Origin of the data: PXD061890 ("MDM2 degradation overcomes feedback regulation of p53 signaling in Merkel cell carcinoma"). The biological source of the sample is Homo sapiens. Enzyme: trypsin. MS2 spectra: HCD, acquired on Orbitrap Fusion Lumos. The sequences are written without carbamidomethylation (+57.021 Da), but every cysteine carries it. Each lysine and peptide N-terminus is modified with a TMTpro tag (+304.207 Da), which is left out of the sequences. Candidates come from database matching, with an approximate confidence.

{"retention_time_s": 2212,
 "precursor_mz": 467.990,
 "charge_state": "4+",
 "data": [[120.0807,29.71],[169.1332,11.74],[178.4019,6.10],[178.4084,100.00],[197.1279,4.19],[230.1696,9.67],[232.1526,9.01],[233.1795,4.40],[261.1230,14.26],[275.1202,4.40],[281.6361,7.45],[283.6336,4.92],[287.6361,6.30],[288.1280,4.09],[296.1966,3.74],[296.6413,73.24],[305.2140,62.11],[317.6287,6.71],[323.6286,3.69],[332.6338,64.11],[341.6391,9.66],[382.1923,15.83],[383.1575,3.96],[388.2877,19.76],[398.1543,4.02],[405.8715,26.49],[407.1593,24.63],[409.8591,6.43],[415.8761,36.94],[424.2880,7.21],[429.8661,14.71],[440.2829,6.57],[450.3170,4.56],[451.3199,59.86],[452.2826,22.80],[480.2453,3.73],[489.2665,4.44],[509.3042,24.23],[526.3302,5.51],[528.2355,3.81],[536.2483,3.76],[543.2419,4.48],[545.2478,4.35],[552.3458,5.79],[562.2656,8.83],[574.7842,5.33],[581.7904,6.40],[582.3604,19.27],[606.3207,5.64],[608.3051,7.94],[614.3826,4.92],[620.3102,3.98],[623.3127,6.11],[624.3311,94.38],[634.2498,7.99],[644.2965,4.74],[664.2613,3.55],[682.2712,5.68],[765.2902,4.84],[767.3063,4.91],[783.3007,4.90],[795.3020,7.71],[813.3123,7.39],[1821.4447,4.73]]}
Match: FGDPVVQSDMK, carrying a calcium ion in place of two protons (+37.947 Da) at an undetermined site, probability 0.90
From protein: Heat shock 70 kDa protein 1A (HSPA1A, P0DMV8)
Taxon: Homo sapiens
Neutral mass: 1867.931 Da
Annotated peaks: {"624.3311": "b3", "305.2140": "intact tag", "451.3199": "y1", "120.0807": "F immonium", "509.3042": "b2", "452.2826": "b1", "582.3604": "y2", "424.2880": "a1", "623.3127": "y8(2+)", "606.3207": "b3-H2O", "574.7842": "y7(2+)", "296.1966": "internal PVV", "664.2613": "internal PVVQSD(ca)"}